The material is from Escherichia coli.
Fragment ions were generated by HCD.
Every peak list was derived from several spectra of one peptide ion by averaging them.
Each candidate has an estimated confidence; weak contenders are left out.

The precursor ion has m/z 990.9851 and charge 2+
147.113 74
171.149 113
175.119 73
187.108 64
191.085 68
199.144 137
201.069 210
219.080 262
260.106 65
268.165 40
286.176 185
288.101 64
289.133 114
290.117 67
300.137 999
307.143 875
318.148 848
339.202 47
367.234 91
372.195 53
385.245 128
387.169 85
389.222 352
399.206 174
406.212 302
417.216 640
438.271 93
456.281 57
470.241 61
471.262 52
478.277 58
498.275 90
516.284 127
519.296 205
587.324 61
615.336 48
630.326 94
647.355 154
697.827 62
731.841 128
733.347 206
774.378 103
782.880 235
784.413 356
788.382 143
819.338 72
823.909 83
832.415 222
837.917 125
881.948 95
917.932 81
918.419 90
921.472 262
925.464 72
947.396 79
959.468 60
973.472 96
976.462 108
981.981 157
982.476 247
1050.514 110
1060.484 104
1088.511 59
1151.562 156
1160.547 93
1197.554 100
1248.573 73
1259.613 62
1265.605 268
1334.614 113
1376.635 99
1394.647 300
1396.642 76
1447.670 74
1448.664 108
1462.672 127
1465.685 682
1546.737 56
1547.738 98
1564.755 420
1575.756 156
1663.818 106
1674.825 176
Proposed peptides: {"MSVVVAENTEHHQLVC(+57.02)K": "firm, 99%"}
Modified residues: carbamidomethylation on C16
Chemical formula: C83H137N25O27S2
Calculated mass: 1979.9557 Da
Intensity explained: 88%
Backbone bonds with an ion: 16 of 16
Peak assignments:
147.113 y1
171.149 internal-VV-28
187.108 internal-SV
191.085 a2
199.144 internal-VV
201.069 b2-18
219.080 b2
260.106 internal-VC(+57.02)
268.165 internal-SVV-18
286.176 internal-SVV
289.133 y2-18
290.117 y2-17
300.137 b3-18
307.143 y2
318.148 b3
385.245 internal-SVVV
389.222 a4
399.206 b4-18
406.212 y3
417.216 b4
478.277 internal-HQLV
498.275 b5-18
516.284 b5
519.296 y4
587.324 b6
630.326 y5-17
647.355 y5
697.827 y11(2+)
731.841 b13(2+)
733.347 y12(2+)
782.880 y13(2+)
784.413 y6
788.382 b14(2+)
832.415 y14(2+)
837.917 b15(2+)
881.948 y15(2+)
917.932 b16(2+)
918.419 b16(2+) M+1
921.472 y7
925.464 y16(2+)
981.981 precursor-18(2+)
982.476 precursor-17(2+)
1050.514 y8
1151.562 y9
1197.554 b11
1248.573 y10-17
1265.605 y10
1334.614 b12
1376.635 y11-18
1394.647 y11
1447.670 y12-18
1448.664 y12-17
1462.672 b13
1465.685 y12
1546.737 y13-18
1547.738 y13-17
1564.755 y13
1575.756 b14
1663.818 y14
1674.825 b15